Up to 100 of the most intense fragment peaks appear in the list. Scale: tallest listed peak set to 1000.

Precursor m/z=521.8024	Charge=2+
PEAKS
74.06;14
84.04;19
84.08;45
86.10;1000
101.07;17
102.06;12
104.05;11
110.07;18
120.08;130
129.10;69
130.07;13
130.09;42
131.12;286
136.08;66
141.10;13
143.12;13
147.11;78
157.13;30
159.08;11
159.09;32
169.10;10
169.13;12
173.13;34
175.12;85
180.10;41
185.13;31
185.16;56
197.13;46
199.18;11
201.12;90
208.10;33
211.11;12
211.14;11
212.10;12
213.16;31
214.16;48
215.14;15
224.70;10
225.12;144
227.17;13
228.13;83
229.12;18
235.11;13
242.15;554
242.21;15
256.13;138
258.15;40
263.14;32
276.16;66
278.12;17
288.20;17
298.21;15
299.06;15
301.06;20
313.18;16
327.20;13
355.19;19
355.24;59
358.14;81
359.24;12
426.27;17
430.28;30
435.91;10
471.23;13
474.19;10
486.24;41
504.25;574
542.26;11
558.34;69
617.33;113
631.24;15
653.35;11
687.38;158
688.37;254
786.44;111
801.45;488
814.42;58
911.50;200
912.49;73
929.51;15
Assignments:
147.11,y1
276.16,y2
504.25,y4
617.33,y5
688.37,y6
801.45,y7
929.51,y8
242.15,b2
355.24,b3
426.27,b4
129.10,y1-H2O
130.09,y1-NH3
258.15,y2-H2O
486.24,y4-H2O
911.50,y8-H2O
912.49,y8-NH3
225.12,b2-NH3
214.16,a2
157.13,internal-LA-CO
185.13,internal-LA
211.14,internal-LP
298.21,internal-LAL
358.14,internal-PME
471.23,internal-LPME
84.04,imm. E-H2O
84.08,imm. K-NH3
86.10,imm. L/I
101.07,imm. Q
102.06,imm. E
104.05,imm. M
Peptide: LQLALPMEK
Confidence: 0.99
Not ruled out: none found
PTMs: none; Mass error: +1.0 ppm; Intensity explained: 67%; Bond coverage: 7 of 8; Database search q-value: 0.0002; Precursor neutral mass: 1041.590 Da; Order not fixed by the main ion series: P6-M7

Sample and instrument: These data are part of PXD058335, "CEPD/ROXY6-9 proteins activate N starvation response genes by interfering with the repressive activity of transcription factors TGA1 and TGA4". Organism of origin: Arabidopsis thaliana. The sample: strain: Col-0; material: root; treatment: biotin 150 µM, 1 h; extract: streptavidin pull-down of biotinylated proteins. Proteolysis: trypsin. The mass spectrometer used for acquisition was Q Exactive HF. The software merged each recognised isotope cluster into one peak at charge 1.